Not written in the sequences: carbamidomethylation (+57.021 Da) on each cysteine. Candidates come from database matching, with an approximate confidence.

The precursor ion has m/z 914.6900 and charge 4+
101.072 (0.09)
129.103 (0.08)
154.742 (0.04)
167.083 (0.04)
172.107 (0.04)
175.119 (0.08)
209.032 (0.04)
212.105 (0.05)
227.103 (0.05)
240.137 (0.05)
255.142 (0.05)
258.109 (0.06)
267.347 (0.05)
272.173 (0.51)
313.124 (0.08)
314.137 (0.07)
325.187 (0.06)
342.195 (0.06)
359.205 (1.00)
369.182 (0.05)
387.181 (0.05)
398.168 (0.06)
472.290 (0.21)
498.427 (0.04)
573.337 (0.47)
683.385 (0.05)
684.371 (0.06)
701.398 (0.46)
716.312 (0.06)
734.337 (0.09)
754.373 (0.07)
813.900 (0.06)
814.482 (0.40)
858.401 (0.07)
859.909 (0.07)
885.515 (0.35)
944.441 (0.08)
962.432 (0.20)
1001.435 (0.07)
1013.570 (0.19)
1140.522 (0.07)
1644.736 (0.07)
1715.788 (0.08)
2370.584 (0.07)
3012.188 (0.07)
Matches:
* EKEPSYPMPVQETQAPESPGENSEQALQTLSPR as its M+1 isotope	90%
Chemical formula: C155H244N42O58S | Monoisotopic mass: 3653.7155 Da | Intensity explained: 84% | Bond coverage: 15 of 32 | Species: Homo sapiens | Measured neutral mass: 3654.731 Da (M+1 peak) | Residues whose order the peaks leave open: E1-E3, P4-Y6, P7-M8, P9-Q14, P16-S18, P19-E24
Peak annotations:
- imm(Q), 101.072
- y1, 175.119
- internal EP, 227.103
- b2-18, 240.137
- y2-17, 255.142
- internal QE, 258.109
- y2, 272.173
- internal EPS, 314.137
- internal PVQ, 325.187
- y6-18^2, 342.195
- y3, 359.205
- b3-18, 369.182
- b3, 387.181
- internal PGEN, 398.168
- y4, 472.290
- y5, 573.337
- y6-18, 683.385
- y6-17, 684.371
- y6, 701.398
- b6, 734.337
- y15^2, 813.900
- y7, 814.482
- b15^2, 858.401
- y8, 885.515
- b8, 962.432
- y9, 1013.570
- b10-18, 1140.522
- b14, 1644.736
- b15, 1715.788

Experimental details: Organism: Homo sapiens. Experimental condition: strain: HMEC; material: cell line. The digesting enzyme was trypsin. Fragmentation method: HCD.